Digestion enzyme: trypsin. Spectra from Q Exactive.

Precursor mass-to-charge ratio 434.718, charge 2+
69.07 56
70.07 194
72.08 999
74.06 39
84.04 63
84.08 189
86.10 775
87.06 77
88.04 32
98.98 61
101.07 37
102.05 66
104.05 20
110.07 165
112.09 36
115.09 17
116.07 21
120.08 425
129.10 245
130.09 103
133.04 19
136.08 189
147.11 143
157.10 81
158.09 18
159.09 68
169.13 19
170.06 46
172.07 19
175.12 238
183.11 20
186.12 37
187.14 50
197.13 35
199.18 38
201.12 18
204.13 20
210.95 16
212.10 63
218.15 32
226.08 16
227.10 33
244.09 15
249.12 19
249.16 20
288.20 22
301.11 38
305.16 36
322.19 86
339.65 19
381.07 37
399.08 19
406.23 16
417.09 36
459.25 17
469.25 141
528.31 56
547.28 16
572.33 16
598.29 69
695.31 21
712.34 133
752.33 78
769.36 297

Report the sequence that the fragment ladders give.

The precursor ion at m/z 434.718 carries charge 2+, so its neutral mass is 867.421 Da.

In the y series, reading runs from the C-terminus and begins at water plus a proton (19.018):
y1 175.12: +156.10 = R
y2 322.19: +147.07 = F
y3 469.25: +147.06 = F
y4 598.29: +129.04 = E
y5 712.34: +114.05 = N
y6 769.36: +57.02 = G
Last y ion to whole peptide (MH+): 99.07 = V

The assignment is VGNEFFR, and calculation gives its mass as 867.424 Da.

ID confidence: 0.99
Interpreted peaks: [(175.12, "y1+"), (322.19, "y2+"), (469.25, "y3+"), (598.29, "y4+"), (712.34, "y5+"), (769.36, "y6+"), (157.10, "b2+"), (158.09, "y1-NH3+"), (305.16, "y2-NH3+"), (695.31, "y5-NH3+"), (752.33, "y6-NH3+"), (129.10, "a2+"), (172.07, "internal-GN"), (226.08, "internal-NE-H2O"), (244.09, "internal-NE"), (301.11, "internal-GNE"), (72.08, "immonium V"), (84.04, "immonium E-H2O"), (87.06, "immonium N"), (102.05, "immonium E"), (112.09, "immonium R-NH3"), (120.08, "immonium F")]